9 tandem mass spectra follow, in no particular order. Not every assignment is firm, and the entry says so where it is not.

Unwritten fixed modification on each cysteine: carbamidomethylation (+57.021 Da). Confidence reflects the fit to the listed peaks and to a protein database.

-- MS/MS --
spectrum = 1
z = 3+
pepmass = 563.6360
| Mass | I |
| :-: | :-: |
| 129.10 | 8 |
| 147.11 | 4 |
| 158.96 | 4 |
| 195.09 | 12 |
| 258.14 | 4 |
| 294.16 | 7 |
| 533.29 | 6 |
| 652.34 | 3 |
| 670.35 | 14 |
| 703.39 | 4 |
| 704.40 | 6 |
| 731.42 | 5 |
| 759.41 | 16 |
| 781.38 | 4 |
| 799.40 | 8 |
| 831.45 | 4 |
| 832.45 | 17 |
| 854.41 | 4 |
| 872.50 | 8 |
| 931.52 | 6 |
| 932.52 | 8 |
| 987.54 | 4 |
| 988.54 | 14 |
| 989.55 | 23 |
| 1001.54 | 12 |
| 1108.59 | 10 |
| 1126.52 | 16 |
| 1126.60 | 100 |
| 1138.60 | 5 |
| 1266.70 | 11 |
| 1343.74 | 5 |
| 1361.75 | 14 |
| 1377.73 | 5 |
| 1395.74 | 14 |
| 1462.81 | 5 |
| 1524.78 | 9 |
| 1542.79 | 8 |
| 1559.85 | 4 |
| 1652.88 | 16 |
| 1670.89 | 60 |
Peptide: EPTPRPVIEHKEEK 99%
Modifications: none
Molecular formula: C74H121N21O24
What each peak is: y_1 = 147.11 | y_4 = 533.29 | y_5 = 670.35 | y_6 = 799.40 | y_11 = 1361.75 | y_12 = 1462.81 | y_13 = 1559.85 | b_13 = 1542.79 | y_1-H2O = 129.10 | y_2-H2O = 258.14 | y_5-H2O = 652.34 | y_6-H2O = 781.38 | y_11-H2O = 1343.74 | b_7-H2O = 759.41 | b_8-H2O = 872.50 | b_9-H2O = 1001.54 | b_10-H2O = 1138.60 | b_11-H2O = 1266.70 | b_12-H2O = 1395.74 | b_13-H2O = 1524.78

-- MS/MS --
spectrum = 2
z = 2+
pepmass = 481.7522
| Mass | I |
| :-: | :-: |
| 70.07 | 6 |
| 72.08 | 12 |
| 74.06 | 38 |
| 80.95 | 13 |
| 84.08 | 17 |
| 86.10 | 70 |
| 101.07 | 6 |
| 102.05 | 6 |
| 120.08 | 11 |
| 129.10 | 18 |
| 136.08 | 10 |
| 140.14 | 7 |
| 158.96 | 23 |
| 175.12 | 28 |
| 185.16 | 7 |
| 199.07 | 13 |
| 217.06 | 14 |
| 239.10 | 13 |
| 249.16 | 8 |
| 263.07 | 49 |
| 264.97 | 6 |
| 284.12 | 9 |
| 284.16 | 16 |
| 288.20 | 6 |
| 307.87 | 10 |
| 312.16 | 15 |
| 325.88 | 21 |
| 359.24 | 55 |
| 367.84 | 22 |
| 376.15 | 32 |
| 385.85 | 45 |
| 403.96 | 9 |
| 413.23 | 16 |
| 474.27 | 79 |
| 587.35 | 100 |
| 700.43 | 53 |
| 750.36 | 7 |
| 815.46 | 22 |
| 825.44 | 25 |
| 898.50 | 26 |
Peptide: M(+15.99)DLLDALR 99%
Modifications: oxidation on M1
Molecular formula: C40H71N11O14S
What each peak is: y_1 = 175.12 | y_2 = 288.20 | y_3 = 359.24 | y_4 = 474.27 | y_5 = 587.35 | y_6 = 700.43 | y_7 = 815.46 | b_2 = 263.07 | b_3 = 376.15 | b_2-CH4SO = 199.07 | b_3-CH4SO = 312.16 | Imm-L/I = 86.10

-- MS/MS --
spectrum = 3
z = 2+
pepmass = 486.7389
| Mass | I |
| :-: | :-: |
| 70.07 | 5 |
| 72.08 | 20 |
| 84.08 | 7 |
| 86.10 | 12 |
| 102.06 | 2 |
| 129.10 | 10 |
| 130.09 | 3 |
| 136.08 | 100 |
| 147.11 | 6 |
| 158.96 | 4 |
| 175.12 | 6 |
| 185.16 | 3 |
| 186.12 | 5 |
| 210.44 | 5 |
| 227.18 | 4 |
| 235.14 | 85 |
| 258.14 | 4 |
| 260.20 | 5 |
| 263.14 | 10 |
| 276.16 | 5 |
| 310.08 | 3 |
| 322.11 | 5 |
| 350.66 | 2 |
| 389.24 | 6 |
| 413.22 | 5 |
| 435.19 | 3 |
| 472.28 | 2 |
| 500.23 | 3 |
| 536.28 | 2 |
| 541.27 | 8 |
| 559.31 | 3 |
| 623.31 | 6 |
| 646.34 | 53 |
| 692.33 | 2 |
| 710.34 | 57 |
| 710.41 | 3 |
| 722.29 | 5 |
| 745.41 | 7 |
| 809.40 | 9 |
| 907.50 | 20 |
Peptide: YVSSM(+15.99)LEK 99%
Modifications: oxidation on M5
Molecular formula: C42H69N9O15S
What each peak is: y_1 = 147.11 | y_2 = 276.16 | y_3 = 389.24 | y_4 = 536.28 | y_5 = 623.31 | y_6 = 710.34 | y_7 = 809.40 | b_2 = 263.14 | y_1-H2O = 129.10 | y_1-NH3 = 130.09 | y_2-H2O = 258.14 | y_4-CH4SO = 472.28 | y_5-CH4SO = 559.31 | y_6-CH4SO = 646.34 | y_6-H2O = 692.33 | y_7-CH4SO = 745.41 | a_2 = 235.14 | internal SSM(+15.99) = 322.11 | internal SSM(+15.99)L = 435.19 | Imm-V = 72.08 | Imm-K-NH3 = 84.08 | Imm-L/I = 86.10 | Imm-E = 102.06 | Imm-Y = 136.08

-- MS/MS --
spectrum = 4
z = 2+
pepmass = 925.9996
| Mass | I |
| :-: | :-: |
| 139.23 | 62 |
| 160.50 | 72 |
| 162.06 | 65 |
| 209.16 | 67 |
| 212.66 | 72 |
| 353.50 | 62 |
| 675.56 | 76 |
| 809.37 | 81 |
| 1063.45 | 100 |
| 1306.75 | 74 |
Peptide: SSAGIEFIAVNYEPIIK 60%; or other 40%
What each peak is: y_11 = 1306.75

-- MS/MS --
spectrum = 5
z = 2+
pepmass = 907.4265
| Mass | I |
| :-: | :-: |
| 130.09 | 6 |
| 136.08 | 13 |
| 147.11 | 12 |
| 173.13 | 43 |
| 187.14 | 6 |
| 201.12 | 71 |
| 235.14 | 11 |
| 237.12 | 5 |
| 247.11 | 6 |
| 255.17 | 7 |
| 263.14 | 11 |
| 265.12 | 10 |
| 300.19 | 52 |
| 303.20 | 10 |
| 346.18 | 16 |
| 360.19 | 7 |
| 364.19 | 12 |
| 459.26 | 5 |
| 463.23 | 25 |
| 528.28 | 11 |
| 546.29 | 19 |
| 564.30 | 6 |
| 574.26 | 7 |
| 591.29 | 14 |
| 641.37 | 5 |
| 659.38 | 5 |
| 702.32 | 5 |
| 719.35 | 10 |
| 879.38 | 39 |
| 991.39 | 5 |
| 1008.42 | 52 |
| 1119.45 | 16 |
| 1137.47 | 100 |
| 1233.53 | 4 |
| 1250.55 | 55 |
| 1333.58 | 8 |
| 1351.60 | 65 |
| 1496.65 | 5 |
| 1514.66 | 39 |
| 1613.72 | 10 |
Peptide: SIVYTIEECQQCGVK 99%
Modifications: only the fixed ones
Molecular formula: C76H124N20O27S2
What each peak is: y_1 = 147.11 | y_3 = 303.20 | y_4 = 463.23 | y_5 = 591.29 | y_6 = 719.35 | y_7 = 879.38 | y_8 = 1008.42 | y_9 = 1137.47 | y_10 = 1250.55 | y_12 = 1514.66 | y_13 = 1613.72 | b_2 = 201.12 | b_3 = 300.19 | b_5 = 564.30 | y_1-NH3 = 130.09 | y_5-NH3 = 574.26 | y_6-NH3 = 702.32 | y_8-NH3 = 991.39 | y_9-H2O = 1119.45 | y_10-NH3 = 1233.53 | y_11-H2O = 1333.58 | y_12-H2O = 1496.65 | b_5-H2O = 546.29 | b_6-H2O = 659.38 | a_2 = 173.13 | internal VY-CO = 235.14 | internal YT-CO = 237.12 | internal YT-H2O = 247.11 | internal VY = 263.14 | internal YT = 265.12 | internal VYT-H2O = 346.18 | internal VYT = 364.19 | Imm-Y = 136.08

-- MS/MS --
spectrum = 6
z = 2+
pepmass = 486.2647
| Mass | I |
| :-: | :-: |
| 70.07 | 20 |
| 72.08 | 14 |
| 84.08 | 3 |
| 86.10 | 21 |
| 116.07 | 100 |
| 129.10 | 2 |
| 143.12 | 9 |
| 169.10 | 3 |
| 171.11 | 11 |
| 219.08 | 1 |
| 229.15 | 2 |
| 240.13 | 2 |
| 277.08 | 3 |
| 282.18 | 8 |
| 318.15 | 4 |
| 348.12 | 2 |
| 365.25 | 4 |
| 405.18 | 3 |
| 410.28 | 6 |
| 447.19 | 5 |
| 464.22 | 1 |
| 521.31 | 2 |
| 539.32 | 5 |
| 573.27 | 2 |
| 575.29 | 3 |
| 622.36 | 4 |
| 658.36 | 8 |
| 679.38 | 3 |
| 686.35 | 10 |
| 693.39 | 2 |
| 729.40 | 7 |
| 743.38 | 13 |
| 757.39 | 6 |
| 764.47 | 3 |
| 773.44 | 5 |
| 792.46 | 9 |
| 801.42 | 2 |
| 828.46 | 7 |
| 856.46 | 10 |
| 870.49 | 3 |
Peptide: VAM(+15.99)EKPAIP 99%
Modifications: oxidation on M3
Molecular formula: C43H74N10O13S
What each peak is: y_1 = 116.07 | y_2 = 229.15 | y_7 = 801.42 | b_2 = 171.11 | b_3 = 318.15 | b_4 = 447.19 | b_5 = 575.29 | b_7 = 743.38 | b_8 = 856.46 | y_3-H2O = 282.18 | b_7-CH4SO = 679.38 | b_8-CH4SO = 792.46 | a_2 = 143.12 | a_8 = 828.46 | internal PA = 169.10 | internal AM(+15.99) = 219.08 | internal M(+15.99)E = 277.08 | internal AM(+15.99)E = 348.12 | internal M(+15.99)EK = 405.18 | internal KPAI = 410.28 | Imm-P = 70.07 | Imm-V = 72.08 | Imm-K-NH3 = 84.08 | Imm-L/I = 86.10

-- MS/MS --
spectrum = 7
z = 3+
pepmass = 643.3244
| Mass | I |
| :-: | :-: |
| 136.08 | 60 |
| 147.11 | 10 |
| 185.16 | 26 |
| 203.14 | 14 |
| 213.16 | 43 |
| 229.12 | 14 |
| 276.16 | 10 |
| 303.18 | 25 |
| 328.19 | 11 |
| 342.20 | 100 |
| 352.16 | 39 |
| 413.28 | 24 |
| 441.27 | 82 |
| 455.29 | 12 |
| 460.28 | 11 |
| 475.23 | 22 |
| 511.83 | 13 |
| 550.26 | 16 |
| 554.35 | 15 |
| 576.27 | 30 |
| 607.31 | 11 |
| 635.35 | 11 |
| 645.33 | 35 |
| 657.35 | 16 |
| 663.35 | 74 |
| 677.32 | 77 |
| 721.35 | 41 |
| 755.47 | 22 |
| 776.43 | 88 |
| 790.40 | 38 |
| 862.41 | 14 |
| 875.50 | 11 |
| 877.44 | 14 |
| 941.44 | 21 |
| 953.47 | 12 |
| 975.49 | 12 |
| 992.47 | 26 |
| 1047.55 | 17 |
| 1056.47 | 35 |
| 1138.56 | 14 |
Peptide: IKFGPDGM(+15.99)LYITTGDAGR 90%
Modifications: oxidation on M8
Molecular formula: C85H134N22O27S
What each peak is: y_3 = 303.18 | y_5 = 475.23 | y_6 = 576.27 | y_7 = 677.32 | y_8 = 790.40 | y_9 = 953.47 | b_8 = 862.41 | b_9 = 975.49 | b_10 = 1138.56 | Imm-Y = 136.08

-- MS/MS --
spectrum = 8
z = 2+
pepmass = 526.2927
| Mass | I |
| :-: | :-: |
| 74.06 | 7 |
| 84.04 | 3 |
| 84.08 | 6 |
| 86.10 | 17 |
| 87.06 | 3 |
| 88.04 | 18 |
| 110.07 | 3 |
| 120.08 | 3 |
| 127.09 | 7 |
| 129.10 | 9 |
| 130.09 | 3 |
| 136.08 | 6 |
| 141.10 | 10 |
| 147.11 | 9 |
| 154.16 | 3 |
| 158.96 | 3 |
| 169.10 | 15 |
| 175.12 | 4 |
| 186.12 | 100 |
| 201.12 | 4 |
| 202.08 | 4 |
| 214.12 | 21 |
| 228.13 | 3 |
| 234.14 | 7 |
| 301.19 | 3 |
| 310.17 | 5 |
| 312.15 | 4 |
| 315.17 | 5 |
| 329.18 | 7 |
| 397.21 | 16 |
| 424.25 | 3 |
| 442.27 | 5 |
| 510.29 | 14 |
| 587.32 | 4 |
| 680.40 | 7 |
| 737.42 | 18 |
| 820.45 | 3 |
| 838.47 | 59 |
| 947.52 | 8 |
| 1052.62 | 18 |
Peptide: NVTGGILYSK 99%
Modifications: none
Molecular formula: C47H78N12O15
What each peak is: y_1 = 147.11 | y_2 = 234.14 | y_3 = 397.21 | y_4 = 510.29 | y_6 = 680.40 | y_7 = 737.42 | y_8 = 838.47 | b_2 = 214.12 | b_3 = 315.17 | y_1-H2O = 129.10 | y_1-NH3 = 130.09 | y_8-H2O = 820.45 | a_1 = 87.06 | a_2 = 186.12 | internal VT = 201.12 | internal GGI = 228.13 | internal TGGI = 329.18 | Imm-T = 74.06 | Imm-K-NH3 = 84.08 | Imm-L/I = 86.10 | Imm-Y = 136.08

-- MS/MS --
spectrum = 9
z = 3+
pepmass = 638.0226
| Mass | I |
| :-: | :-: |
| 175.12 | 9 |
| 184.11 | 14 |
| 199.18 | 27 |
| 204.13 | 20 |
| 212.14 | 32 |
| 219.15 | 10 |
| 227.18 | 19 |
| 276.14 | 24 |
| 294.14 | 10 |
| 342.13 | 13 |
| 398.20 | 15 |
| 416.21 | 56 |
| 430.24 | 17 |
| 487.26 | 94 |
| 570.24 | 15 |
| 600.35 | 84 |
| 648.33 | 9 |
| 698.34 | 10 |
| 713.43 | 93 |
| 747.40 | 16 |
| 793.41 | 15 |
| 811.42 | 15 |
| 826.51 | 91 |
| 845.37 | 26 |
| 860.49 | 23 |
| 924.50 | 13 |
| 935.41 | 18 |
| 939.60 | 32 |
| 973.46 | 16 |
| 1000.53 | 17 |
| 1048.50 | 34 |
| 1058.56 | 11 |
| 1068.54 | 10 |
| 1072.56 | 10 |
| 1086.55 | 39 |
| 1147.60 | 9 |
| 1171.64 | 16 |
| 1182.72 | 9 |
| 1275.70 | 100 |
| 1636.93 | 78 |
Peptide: M(+15.99)KPEDIDKIILIGGPTR 99%
Modifications: oxidation on M1
Molecular formula: C84H146N22O26S
What each peak is: y_1 = 175.12 | y_4 = 430.24 | y_5 = 487.26 | y_6 = 600.35 | y_7 = 713.43 | y_8 = 826.51 | y_9 = 939.60 | y_11 = 1182.72 | b_2 = 276.14 | b_7 = 845.37 | b_8 = 973.46 | b_9 = 1086.55 | b_2-CH4SO = 212.14 | b_9-H2O = 1068.54 | a_9 = 1058.56 | internal II-CO = 199.18 | internal II = 227.18 | internal PED = 342.13 | internal PEDID = 570.24 | internal PEDIDK = 698.34

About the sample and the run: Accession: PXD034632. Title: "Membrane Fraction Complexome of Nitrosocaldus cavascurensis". Species: Candidatus Nitrosocaldus cavascurensis. The enzyme used for digestion was trypsin. Source instrument: Q Exactive HF. Fragments with a clear isotope pattern were recalculated as singly charged ions.